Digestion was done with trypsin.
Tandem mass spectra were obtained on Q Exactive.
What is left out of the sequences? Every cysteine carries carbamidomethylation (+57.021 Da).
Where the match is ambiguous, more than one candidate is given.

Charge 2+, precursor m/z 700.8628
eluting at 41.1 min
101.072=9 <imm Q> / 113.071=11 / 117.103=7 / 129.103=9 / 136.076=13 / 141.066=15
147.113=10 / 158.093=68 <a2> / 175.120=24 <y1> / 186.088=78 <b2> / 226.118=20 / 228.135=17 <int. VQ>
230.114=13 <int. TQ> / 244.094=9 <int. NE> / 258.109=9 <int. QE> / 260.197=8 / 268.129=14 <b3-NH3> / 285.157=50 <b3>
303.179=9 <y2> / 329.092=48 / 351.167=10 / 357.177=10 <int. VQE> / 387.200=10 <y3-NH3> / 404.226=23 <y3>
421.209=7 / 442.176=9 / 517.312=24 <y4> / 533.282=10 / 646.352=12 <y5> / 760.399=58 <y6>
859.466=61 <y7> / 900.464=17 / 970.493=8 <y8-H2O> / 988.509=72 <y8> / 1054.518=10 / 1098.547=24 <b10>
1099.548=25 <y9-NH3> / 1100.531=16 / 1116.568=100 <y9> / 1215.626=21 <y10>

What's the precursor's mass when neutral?
Applying (m/z − 1.00728) × 2 yields 1399.711 Da.

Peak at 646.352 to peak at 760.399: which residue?
The residue matching the gap of 114.047 is asparagine (N), residue mass 114.043.

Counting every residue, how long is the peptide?
It has 12 residues.

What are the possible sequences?
NAVQEVNEITQR, probability 0.99